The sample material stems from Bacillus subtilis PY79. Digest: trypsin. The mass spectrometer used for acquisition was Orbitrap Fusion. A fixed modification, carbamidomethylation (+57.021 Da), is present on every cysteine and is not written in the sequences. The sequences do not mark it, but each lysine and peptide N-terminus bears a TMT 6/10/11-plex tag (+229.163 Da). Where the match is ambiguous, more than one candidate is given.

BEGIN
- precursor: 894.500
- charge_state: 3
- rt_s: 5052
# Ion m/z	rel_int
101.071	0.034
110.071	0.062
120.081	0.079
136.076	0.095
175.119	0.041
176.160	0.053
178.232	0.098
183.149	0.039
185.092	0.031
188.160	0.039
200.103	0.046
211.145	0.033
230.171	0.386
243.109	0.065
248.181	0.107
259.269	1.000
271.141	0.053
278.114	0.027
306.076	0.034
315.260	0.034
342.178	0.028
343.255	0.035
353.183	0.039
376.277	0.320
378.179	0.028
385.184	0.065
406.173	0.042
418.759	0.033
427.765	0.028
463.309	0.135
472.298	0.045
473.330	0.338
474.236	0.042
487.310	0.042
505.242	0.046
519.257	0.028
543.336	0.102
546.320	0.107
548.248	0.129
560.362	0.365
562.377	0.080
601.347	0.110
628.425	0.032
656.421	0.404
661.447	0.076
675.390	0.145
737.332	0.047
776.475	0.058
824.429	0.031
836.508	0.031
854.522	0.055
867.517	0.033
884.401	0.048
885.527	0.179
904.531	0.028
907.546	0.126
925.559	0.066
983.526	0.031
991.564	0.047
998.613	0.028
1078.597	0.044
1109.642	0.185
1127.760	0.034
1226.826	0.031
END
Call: LEALPTATTLAEYSSQDVVSK (0.90)
Mods: only the fixed ones | Elemental formula: C113[13C]8H199N25[15N]2O40 | Calculated mass: 2680.4577 Da | Protein match: Uncharacterized protein YteA (yteA, P42408) | Protein's organism: Bacillus subtilis | Precursor neutral mass: 2680.478 Da
Ions assigned:
y1 376.277
y2 463.309
y3 562.377
y4 661.447
y5 776.475
y6 904.531
y7 991.564
y8 1078.597
b1 343.255
b2 472.298
b3 543.336
b4 656.421
b6 854.522
b7 925.559
b6-18 836.508
b7-18 907.546
b9-18 1109.642
a1 315.260
a4 628.425
imm Q 101.071
imm Y 136.076
cleaved tag 230.171